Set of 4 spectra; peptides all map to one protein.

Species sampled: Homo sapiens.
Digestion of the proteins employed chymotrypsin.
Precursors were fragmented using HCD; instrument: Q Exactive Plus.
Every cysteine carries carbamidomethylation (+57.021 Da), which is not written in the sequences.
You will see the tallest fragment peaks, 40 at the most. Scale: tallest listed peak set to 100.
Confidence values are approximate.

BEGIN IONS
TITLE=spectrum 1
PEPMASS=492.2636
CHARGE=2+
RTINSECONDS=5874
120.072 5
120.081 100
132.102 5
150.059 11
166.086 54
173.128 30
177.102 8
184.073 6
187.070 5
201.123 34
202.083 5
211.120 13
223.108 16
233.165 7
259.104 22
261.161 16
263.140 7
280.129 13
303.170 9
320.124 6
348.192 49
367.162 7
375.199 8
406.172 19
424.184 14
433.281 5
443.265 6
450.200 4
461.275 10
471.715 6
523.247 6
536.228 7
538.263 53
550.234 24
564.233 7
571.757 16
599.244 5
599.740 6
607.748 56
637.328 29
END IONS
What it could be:
1. SLFLVGSGGF (0.99)
Fragment assignments: 120.081 is immonium F | 166.086 is y1 | 173.128 is a2 | 184.073 is internal GSG-H2O | 201.123 is b2 | 202.083 is internal GSG | 223.108 is y2 | 233.165 is internal LF-CO | 259.104 is internal GSGG | 261.161 is internal LF | 280.129 is y3 | 348.192 is b3 | 367.162 is y4 | 406.172 is y5-H2O | 424.184 is y5 | 433.281 is a4 | 443.265 is b4-H2O | 461.275 is b4 | 523.247 is y6

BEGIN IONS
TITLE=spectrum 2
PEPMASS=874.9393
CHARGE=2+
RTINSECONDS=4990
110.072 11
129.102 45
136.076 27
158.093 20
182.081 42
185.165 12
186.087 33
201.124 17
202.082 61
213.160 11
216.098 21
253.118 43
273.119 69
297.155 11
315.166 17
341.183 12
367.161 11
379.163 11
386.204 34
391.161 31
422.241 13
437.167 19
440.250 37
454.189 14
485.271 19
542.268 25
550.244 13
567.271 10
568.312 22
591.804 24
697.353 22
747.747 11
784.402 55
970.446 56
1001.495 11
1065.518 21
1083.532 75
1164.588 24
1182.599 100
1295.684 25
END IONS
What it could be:
1. [Gln->pyro-Glu]-QTKVQETGDIVISNAY (0.99)
Fragment assignments: 136.076 is immonium Y | 158.093 is internal NA-CO | 182.081 is y1 | 185.165 is internal IV-CO | 186.087 is internal NA | 201.124 is internal IS | 202.082 is internal SN | 213.160 is internal IV | 253.118 is y2 | 273.119 is internal SNA | 297.155 is internal ISN-H2O | 315.166 is internal ISN | 341.183 is b3 | 367.161 is y3 | 386.204 is internal ISNA | 422.241 is b4-H2O | 437.167 is y4-NH3 | 440.250 is b4 | 454.189 is y4 | 485.271 is internal KVQE | 542.268 is b10 2+ | 568.312 is b5 | 591.804 is b11 2+ | 697.353 is b6 | 784.402 is b15 2+ | 970.446 is b9 | 1065.518 is b10-H2O | 1083.532 is b10 | 1164.588 is b11-H2O | 1182.599 is b11 | 1295.684 is b12

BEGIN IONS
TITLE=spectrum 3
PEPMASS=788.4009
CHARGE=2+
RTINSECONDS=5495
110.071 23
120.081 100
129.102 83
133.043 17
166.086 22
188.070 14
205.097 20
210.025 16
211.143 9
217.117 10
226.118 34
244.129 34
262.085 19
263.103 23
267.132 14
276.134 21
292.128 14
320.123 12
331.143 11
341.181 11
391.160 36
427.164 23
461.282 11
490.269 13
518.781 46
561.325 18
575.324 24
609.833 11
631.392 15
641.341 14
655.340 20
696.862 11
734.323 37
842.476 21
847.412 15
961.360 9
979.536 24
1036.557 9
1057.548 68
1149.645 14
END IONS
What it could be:
1. AGFDKPILHGLCTF (0.99)
Fragment assignments: 110.071 is immonium H | 120.081 is immonium F | 133.043 is immonium C(cam) | 166.086 is y1 | 205.097 is internal GF | 211.143 is internal PI | 244.129 is internal DK | 262.085 is internal CT | 263.103 is internal FD | 267.132 is y2 | 276.134 is b3 | 320.123 is internal GFD | 331.143 is internal GLC | 341.181 is internal DKP | 391.160 is b4 | 427.164 is y3 | 490.269 is b9 2+ | 518.781 is b10 2+ | 575.324 is b11 2+ | 631.392 is internal PILHGL | 655.340 is b12 2+ | 696.862 is b13-H2O 2+ | 734.323 is y6 | 842.476 is b8 | 847.412 is y7 | 979.536 is b9 | 1036.557 is b10 | 1057.548 is y9 | 1149.645 is b11

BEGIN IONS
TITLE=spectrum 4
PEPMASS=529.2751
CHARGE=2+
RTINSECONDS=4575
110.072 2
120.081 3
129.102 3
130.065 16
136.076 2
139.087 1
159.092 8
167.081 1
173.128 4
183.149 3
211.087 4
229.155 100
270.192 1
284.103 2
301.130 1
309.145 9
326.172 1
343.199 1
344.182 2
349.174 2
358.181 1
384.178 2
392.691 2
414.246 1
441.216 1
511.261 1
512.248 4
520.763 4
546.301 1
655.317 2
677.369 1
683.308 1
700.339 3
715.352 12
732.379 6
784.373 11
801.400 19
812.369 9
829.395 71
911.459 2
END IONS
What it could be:
1. RLSGDWNPL (0.99)
Fragment assignments: 159.092 is immonium W | 229.155 is y2 | 270.192 is b2 | 301.130 is internal WN | 326.172 is y3-NH3 | 343.199 is y3 | 349.174 is b6-H2O 2+ | 358.181 is b6 2+ | 414.246 is b4 | 511.261 is b5-H2O | 512.248 is b5-NH3 | 520.763 is parent-NH3 2+ | 683.308 is y6-H2O | 715.352 is b6 | 801.400 is a7 | 812.369 is b7-NH3 | 829.395 is b7

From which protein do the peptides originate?
Peroxisomal multifunctional enzyme type 2 (HSD17B4, P51659).

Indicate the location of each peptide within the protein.
SLFLVGSGGF (460-469), RLSGDWNPL (506-514), AGFDKPILHGLCTF (524-537), QTKVQETGDIVISNAY (587-602).

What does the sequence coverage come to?
That is 49 of 736 residues, so 7%.